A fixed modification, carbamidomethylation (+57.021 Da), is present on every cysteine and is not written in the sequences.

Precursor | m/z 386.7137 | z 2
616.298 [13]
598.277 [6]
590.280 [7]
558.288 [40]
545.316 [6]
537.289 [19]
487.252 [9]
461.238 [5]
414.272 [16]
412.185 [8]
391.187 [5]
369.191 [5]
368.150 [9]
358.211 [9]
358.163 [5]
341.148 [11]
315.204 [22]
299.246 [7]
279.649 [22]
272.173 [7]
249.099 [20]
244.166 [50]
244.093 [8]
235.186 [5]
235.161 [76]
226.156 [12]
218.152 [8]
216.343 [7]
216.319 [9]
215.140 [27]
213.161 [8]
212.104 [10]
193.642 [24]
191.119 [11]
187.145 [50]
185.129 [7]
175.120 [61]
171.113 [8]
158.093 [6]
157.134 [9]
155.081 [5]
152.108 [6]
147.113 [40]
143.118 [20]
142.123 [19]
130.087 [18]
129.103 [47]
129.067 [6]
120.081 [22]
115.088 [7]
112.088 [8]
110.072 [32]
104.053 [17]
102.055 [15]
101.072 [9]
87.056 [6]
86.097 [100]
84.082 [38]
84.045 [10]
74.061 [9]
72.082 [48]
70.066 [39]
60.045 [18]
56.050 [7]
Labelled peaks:
y1 +K 147.113
y2 +A 218.152
y4 +NE 461.238
y5 +P 558.288
y5²⁺ 279.649
b2 +IT 215.140
y1-H2O 129.103
y1-NH3 130.087
a2 187.145
PNE internal 341.148
PNEA internal 412.185
imm(P) 70.066
imm(T) 74.061
imm(E-H2O) 84.045
imm(K-NH3) 84.082
imm(L/I) 86.097
imm(N) 87.056
imm(E) 102.055
Best candidate: ITPNEAK, 0.80

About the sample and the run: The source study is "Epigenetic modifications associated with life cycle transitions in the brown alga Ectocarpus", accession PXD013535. This sample is of Ectocarpus siliculosus origin. Sample conditions: strain: Ec32; material: histones from isolated nuclei; extract: acid-extracted histones, SDS-PAGE gel band, protease digest. Enzyme: trypsin. Instrument and fragmentation method: Q Exactive HF-X, HCD.